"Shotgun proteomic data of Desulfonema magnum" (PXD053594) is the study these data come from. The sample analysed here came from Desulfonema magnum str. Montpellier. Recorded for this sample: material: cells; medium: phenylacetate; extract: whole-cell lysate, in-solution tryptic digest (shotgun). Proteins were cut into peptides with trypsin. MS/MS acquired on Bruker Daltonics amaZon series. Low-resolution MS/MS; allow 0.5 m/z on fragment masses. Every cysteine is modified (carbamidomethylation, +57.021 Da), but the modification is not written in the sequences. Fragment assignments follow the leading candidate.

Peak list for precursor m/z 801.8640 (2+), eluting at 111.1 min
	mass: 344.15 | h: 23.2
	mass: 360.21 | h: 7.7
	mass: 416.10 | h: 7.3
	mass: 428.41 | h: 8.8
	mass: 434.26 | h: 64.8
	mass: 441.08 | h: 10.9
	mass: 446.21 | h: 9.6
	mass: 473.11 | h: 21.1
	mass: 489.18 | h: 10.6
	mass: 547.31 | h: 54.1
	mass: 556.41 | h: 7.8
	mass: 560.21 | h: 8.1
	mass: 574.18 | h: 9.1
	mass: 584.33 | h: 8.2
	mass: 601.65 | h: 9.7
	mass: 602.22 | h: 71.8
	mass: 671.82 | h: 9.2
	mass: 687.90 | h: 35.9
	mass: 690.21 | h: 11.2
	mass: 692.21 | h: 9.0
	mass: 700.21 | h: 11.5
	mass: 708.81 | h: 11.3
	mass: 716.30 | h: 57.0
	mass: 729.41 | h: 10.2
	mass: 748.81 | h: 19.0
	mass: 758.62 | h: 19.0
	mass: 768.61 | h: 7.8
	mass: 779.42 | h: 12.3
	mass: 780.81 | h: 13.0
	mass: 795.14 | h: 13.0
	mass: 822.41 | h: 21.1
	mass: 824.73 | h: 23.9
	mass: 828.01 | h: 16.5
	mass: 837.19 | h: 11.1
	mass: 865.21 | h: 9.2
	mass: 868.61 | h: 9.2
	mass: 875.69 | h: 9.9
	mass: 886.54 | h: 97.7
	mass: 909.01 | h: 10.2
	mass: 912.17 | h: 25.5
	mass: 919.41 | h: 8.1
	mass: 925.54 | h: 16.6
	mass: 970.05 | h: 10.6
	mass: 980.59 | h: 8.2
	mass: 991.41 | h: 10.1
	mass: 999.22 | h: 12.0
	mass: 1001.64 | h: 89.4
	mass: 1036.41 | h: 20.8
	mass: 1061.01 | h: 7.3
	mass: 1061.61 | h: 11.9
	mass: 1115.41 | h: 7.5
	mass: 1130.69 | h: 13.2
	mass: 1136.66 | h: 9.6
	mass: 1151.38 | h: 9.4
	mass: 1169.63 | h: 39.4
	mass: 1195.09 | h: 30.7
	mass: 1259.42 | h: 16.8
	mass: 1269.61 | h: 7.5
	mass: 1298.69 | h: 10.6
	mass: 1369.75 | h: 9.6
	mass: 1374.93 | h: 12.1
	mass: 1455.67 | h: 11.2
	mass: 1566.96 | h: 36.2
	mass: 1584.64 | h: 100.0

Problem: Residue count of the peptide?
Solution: The peptide has 14 residues.

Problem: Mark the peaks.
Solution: y4+ at 434.26 | y5+ +I at 547.31 | y8+ +PLE at 886.54 | y9+ +D at 1001.64 | y10+ +E at 1130.69 | y11+ +E at 1259.42 | y12++ +D at 687.90 | b3+ +DLD at 344.15 | b4+ +E at 473.11 | b5+ +E at 602.22 | b10+ at 1169.63 | b11+ +E at 1298.69 | b12+ +A at 1369.75 | y4-H2O+ at 416.10 | b5-H2O+ at 584.33 | a5+ at 574.18

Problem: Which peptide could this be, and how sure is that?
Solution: DLDEEDPLEIEASK
Certainty: 99%
Other candidates: none

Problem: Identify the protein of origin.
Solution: Succinate--CoA ligase [ADP-forming] subunit beta (sucC2, A0A975GQF9), residues 234 to 247.